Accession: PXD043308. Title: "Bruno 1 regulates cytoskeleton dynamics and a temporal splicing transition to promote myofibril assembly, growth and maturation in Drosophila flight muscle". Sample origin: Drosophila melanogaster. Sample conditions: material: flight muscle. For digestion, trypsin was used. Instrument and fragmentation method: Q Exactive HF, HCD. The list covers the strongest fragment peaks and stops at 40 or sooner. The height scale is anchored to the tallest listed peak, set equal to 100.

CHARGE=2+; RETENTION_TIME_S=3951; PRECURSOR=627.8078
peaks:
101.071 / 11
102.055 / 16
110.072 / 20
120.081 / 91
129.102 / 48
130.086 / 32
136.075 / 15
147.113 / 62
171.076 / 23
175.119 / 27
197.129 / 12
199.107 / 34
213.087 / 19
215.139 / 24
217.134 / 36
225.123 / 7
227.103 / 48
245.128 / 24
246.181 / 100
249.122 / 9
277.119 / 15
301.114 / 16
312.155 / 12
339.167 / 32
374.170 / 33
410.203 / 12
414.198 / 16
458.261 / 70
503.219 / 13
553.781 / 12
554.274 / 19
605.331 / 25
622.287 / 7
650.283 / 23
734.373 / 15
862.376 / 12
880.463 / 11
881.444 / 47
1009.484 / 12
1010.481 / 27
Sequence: FPEFQ(deam)FPDVK, 99%
Elemental formula: C62H83N11O17
Theoretical neutral mass: 1253.5968 Da
Precursor error: +3.4 ppm
Share of listed intensity explained: 75%
Bonds covered: 8 of 9
Protein match: ATP synthase-coupling factor 6, mitochondrial (ATPsynCF6, Q24407)
Position in protein: 88-97
Stretches of unproven order: P7-D8
Marked peaks:
147.113 y1 +K
246.181 y2 +V
458.261 y4 +PD
605.331 y5 +F
734.373 y6 +Q(deam)
881.444 y7 +F
1010.481 y8 +E
554.274 y9++ +P
245.128 b2 +FP
374.170 b3 +E
650.283 b5 +FQ(deam)
129.102 y1-H2O
130.086 y1-NH3
217.134 a2
622.287 a5
199.107 int PE-CO
213.087 int PD
227.103 int PE
249.122 int EF-CO
277.119 int EF
312.155 int PDV
102.055 imm E
120.081 imm F